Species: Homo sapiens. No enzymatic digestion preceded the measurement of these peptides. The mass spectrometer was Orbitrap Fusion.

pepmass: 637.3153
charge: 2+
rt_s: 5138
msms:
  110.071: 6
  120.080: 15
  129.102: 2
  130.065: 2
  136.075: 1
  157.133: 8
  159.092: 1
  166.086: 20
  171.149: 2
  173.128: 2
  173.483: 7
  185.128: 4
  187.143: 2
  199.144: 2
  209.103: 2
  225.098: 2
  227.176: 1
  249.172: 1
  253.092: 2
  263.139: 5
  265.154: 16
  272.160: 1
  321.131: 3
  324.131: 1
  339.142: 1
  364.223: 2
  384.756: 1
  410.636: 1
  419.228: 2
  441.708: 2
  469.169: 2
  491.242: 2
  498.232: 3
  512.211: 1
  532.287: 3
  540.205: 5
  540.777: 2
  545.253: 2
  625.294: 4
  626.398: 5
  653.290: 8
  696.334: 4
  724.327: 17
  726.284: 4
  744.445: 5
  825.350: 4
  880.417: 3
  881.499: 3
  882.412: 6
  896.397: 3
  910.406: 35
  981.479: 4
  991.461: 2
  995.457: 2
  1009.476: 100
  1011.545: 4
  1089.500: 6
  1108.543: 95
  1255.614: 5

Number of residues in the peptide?
Residues: 11.

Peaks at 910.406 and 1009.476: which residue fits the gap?
The observed gap, 99.070, agrees with the residue mass of valine (V), 99.068.

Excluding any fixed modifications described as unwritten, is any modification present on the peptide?
No reportable modification.

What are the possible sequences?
{"ALSEDHAWVVF": "very strong"}

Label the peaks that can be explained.
- imm(H), 110.071
- imm(F), 120.080
- a2, 157.133
- imm(W), 159.092
- y1, 166.086
- internal VV-CO, 171.149
- b2, 185.128
- internal VV, 199.144
- internal HA, 209.103
- internal DH-CO, 225.098
- internal DH, 253.092
- y2, 265.154
- b3, 272.160
- internal DHA, 324.131
- y3, 364.223
- internal SEDH, 469.169
- y9^2+, 545.253
- a6, 625.294
- b6, 653.290
- a7, 696.334
- b7, 724.327
- a8, 882.412
- b8, 910.406
- a9, 981.479
- b9-H2O, 991.461
- b9, 1009.476
- y9, 1089.500
- b10, 1108.543

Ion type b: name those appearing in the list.
b2, b3, b6, b7, b8, b9 and b10.

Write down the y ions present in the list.
y1, y2, y3 and y9.